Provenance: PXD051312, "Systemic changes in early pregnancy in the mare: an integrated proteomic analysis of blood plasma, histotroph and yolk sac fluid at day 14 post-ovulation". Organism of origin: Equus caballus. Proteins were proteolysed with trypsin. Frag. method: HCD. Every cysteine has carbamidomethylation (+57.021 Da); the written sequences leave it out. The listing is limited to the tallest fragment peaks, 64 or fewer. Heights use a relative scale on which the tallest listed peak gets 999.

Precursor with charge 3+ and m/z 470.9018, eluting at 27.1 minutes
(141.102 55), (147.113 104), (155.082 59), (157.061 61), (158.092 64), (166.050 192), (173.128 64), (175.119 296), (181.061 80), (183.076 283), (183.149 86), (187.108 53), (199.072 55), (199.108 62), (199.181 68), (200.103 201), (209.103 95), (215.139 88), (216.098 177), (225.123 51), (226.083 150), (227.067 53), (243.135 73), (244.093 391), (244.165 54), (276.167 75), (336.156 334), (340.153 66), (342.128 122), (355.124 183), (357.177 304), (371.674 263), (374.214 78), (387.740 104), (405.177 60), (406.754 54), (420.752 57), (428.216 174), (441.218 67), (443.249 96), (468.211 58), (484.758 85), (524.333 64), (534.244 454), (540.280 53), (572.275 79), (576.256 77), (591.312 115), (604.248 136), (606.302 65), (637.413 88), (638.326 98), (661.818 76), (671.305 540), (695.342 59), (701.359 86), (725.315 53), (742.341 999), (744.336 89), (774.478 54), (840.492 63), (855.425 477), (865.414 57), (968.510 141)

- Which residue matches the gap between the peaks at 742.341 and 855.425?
  The peaks are 113.084 apart, matching leucine or isoleucine (L/I) with residue mass 113.084.

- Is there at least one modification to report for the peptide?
  Modifications to report: none.

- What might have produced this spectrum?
  AQNELIAHCQAR
Match probability: 0.99

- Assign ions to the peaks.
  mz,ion
175.12,y1
374.21,y3
534.24,y4
671.31,y5
336.16,y5(2+)
742.34,y6
371.67,y6(2+)
855.43,y7
428.22,y7(2+)
968.51,y8
484.76,y8(2+)
606.30,y10(2+)
200.10,b2
158.09,y1-NH3
725.32,y6-NH3
540.28,y9-H2O(2+)
661.82,y11-NH3(2+)
183.08,b2-NH3
209.10,AH internal
215.14,EL-CO internal
216.10,NE-CO internal
225.12,EL-H2O internal
226.08,NE-H2O internal
243.14,EL internal
244.09,NE internal
357.18,NEL internal